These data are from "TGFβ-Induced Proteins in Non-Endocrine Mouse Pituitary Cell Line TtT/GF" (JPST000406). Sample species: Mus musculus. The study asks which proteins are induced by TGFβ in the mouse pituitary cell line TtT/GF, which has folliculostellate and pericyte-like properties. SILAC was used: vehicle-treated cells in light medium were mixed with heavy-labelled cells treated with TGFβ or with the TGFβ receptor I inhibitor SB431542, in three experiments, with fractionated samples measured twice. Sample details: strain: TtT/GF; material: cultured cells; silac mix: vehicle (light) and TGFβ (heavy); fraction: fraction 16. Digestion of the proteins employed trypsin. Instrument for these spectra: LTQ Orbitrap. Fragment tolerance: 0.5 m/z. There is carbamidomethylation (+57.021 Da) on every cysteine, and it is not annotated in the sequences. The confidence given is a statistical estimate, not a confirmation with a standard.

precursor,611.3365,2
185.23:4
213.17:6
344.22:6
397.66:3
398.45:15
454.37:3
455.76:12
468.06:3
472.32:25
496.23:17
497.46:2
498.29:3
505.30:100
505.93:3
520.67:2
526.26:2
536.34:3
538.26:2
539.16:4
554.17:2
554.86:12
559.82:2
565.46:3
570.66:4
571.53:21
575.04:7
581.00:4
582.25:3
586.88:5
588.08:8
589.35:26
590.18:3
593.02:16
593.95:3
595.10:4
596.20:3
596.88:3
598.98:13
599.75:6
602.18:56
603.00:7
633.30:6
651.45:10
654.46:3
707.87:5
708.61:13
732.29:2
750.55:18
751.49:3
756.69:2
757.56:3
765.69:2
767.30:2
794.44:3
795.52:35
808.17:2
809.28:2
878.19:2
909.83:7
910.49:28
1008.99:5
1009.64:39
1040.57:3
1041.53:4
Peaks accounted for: y2 = 344.22; y3 = 472.32; y4 = 571.53; y5 = 708.61; y6 = 795.52; y6^2+ = 398.45; y7 = 910.49; y7^2+ = 455.76; y8 = 1009.64; y8^2+ = 505.30; y9^2+ = 554.86; b2 = 213.17; b6 = 651.45; b7 = 750.55; b9 = 1041.53; y3-H2O = 454.37; a2 = 185.23; b5-H2O or y8-H2O^2+ = 496.23; precursor-H2O^2+ = 602.18; b7 13C = 751.49
Best candidate: LVVDSHVQYR[Label:13C(6)] (confidence 0.99)
Elemental formula: C48[13C]6H86N16O16
Explained intensity: 68%
Backbone bonds with an ion: 9 of 9
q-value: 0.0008
From protein: Pre-mRNA-processing-splicing factor 8 (Prpf8, Q99PV0)
Protein positions: 556-565
Neutral mass: 1220.658 Da